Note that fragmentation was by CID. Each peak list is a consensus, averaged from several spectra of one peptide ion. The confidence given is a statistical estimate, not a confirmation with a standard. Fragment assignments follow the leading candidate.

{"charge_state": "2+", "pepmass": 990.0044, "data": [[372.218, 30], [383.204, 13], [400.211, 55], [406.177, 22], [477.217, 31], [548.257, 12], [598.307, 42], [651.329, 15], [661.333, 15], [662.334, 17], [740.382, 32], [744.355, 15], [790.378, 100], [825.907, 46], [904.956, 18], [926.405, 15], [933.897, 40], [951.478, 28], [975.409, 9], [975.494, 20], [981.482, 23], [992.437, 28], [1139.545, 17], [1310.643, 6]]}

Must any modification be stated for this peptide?
Yes. Modification list: carbamidomethylation on C18.

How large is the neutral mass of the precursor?
1977.994 Da, i.e. (m/z − 1.00728) × 2.

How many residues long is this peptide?
Residues: 20.

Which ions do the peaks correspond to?
406.177  y3
477.217  y4
548.257  y5
661.333  y6
975.494  y9
1310.643  y12
790.378  y15 2+
825.907  y16 2+
400.211  b5
598.307  b7
740.382  b9
651.329  b8-H2O
372.218  a5
981.482  precursor-NH3 2+

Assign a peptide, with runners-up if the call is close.
ATGVAPTAATYNTVLAAC(+57.02)AR
Est. probability: 0.99
Close rivals: -

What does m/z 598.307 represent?
The identity of the m/z 598.307 peak is b7: the first 7 residues (ATGVAPT), charge 1+.

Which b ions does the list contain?
b5, b7 and b9.

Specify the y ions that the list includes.
y3, y4, y5, y6, y9, y12, y15 and y16.